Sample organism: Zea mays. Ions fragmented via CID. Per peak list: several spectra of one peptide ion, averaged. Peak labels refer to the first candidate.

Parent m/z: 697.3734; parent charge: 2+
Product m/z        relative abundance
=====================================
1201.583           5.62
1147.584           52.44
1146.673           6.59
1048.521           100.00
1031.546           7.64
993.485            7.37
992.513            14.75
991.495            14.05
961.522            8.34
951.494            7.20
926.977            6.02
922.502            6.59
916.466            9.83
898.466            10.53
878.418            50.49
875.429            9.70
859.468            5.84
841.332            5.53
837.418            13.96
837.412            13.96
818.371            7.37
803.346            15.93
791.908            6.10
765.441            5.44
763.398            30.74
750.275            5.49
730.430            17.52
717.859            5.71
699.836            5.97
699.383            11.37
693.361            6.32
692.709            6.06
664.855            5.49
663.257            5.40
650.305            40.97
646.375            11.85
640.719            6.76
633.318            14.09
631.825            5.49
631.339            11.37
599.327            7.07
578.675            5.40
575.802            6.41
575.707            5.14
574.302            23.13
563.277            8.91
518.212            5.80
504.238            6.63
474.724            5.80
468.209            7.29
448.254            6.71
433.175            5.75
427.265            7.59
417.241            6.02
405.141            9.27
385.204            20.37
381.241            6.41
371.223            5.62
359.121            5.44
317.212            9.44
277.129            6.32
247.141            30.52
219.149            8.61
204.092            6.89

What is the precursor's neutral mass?
Neutral mass: 1392.732 Da; formula: (m/z − 1.00728) × 2.

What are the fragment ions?
1048.521 → y10
1147.584 → y11
878.418 → y8
650.305 → y6
763.398 → y7
247.141 → b2
574.302 → y11^2
385.204 → internal VGLD
992.513 → y9 M+1
991.495 → y9
631.339 → b6
317.212 → y3
405.141 → internal SDMA
563.277 → y5
219.149 → a2
448.254 → y4

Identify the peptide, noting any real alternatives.
FVVGLDISDMAVK [secure]

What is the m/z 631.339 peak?
Assignment for m/z 631.339: b6, i.e. the first 6 residues (FVVGLD), charge 1+.

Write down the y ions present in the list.
y3, y4, y5, y6, y7, y8, y9, y10 and y11.

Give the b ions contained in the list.
b2 and b6.